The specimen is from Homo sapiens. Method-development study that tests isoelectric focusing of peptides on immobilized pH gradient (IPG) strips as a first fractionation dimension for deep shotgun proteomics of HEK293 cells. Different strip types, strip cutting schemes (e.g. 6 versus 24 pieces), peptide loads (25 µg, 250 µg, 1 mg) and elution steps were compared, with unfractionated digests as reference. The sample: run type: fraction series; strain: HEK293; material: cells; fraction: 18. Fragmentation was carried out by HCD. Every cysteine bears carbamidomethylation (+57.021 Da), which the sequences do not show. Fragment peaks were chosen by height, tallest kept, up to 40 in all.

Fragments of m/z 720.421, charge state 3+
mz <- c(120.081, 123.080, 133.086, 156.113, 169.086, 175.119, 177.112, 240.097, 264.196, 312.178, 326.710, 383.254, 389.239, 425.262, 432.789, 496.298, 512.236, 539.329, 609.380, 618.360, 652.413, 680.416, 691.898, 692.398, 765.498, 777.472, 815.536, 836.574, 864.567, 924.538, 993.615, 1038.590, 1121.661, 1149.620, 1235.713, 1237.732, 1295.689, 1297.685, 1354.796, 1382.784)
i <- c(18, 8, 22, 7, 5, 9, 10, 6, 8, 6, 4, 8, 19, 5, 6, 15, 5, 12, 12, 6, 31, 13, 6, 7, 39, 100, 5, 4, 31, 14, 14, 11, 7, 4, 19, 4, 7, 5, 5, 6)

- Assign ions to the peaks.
  175.119 is y1, 312.178 is y2, 425.262 is y3, 496.298 is y4, 609.380 is y5, 680.416 is y6, 777.472 is y7, 389.239 is y7^2, 924.538 is y8, 1038.590 is y9, 1295.689 is y11, 539.329 is b5, 652.413 is b6, 765.498 is b7, 864.567 is b8, 993.615 is b9, 1121.661 is b10, 1235.713 is b11, 1382.784 is b12, 1149.620 is y10-NH3, 120.081 is F immonium

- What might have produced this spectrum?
  [Acetyl]-IALAQLLVEQNFPAIAIHR - 0.90

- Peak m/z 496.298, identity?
  At m/z 496.298 the ion is y4, which denotes the last 4 residues (AIHR), charge 1+.